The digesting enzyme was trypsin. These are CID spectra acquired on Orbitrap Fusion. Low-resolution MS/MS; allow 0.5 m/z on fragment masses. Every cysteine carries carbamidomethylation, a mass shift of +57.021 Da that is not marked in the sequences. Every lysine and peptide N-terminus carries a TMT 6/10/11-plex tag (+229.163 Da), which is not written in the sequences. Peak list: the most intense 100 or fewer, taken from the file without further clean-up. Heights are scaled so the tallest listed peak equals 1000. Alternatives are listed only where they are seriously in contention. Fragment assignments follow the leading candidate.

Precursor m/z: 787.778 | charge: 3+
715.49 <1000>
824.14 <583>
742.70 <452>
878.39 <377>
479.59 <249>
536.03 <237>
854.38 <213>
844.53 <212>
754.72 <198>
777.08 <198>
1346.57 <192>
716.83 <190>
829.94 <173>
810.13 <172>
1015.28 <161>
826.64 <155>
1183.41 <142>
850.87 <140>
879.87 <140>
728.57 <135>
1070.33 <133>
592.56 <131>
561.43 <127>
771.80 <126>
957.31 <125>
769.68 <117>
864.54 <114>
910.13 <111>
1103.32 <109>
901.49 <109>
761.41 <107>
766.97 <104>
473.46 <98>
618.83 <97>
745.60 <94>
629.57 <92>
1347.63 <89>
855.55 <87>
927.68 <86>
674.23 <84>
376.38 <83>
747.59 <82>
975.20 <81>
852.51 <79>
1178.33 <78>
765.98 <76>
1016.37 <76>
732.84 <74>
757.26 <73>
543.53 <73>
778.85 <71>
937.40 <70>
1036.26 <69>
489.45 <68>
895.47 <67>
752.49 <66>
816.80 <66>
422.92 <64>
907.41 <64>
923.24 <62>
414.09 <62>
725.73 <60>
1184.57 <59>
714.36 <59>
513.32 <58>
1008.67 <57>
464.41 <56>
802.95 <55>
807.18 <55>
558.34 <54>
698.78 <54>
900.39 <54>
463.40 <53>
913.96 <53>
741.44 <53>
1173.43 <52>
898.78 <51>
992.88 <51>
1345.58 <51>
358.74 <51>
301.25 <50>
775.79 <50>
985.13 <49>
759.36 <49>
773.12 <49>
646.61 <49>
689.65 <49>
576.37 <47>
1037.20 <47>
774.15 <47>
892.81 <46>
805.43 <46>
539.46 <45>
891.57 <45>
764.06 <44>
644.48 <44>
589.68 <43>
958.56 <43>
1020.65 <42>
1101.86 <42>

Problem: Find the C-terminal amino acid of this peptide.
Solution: K (lysine).

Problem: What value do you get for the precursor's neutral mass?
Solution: 2360.312 Da, from (m/z − 1.00728) × 3.

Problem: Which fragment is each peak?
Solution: 715.49 y4, 878.39 y5, 1015.28 y6, 1178.33 y7, 759.36 y10²⁺, 558.34 b4, 957.31 b8, 479.59 b8²⁺, 1070.33 b9, 536.03 b9²⁺, 1183.41 b10, 592.56 b10²⁺, 1346.57 b11, 674.23 b11²⁺, 742.70 b12²⁺, 824.14 b13²⁺, 1016.37 y6 isotope, 1184.57 b10 isotope, 1347.63 b11 isotope

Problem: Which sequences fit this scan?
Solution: GEAAASQLILYHYPELK (very high)

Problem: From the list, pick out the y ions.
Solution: y4, y5, y6, y7 and y10.

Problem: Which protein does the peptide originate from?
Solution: ATP synthase mitochondrial F1 complex assembly factor 1 (ATPAF1, Q5TC12), residues 231 to 247.

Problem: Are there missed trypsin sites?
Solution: None present.